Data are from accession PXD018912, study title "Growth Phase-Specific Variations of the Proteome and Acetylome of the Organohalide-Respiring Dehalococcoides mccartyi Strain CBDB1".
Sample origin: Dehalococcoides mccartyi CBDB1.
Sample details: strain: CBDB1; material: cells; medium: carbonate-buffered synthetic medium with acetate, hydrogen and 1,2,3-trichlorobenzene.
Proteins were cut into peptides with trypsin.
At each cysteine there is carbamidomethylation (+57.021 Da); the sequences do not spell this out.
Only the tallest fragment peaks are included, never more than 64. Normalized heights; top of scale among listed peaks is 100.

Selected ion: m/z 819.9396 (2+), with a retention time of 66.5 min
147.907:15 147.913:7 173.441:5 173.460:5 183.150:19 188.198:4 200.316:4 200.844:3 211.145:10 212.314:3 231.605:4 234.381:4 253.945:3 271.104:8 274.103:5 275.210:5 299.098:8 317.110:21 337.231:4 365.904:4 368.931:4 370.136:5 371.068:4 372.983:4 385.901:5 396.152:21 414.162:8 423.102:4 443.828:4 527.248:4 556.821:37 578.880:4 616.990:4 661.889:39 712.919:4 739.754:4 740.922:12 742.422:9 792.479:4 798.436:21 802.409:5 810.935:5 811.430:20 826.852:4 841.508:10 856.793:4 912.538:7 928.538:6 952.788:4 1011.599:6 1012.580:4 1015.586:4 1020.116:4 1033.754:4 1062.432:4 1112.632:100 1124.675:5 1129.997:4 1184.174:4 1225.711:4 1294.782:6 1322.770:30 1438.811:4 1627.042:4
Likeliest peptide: (carb)-DGTPLPSSPENILKK
Conf.: fairly confident, 85%
Modified residues: carbamylation on the N-terminus; Formula: C71H119N19O25; Monoisotopic mass: 1637.8625 Da; Matched intensity: 61%; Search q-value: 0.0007; Source protein: glutamine synthetase (glnA, A0A916NW37); Taxon: Dehalococcoides mccartyi; Measured neutral mass: 1637.865 Da
Matched peaks: {"1112.632": "y10", "661.889": "y12^2", "556.821": "y10^2", "1322.770": "y12", "317.110": "b3", "396.152": "b4-H2O", "811.430": "prec-NH3^2", "183.150": "internal PL-CO", "740.922": "y14^2", "841.508": "y7", "211.145": "internal PL", "414.162": "b4", "299.098": "b3-H2O", "928.538": "y8", "810.935": "prec-H2O^2", "275.210": "y2", "527.248": "b5", "1015.586": "y9", "1225.711": "y11"}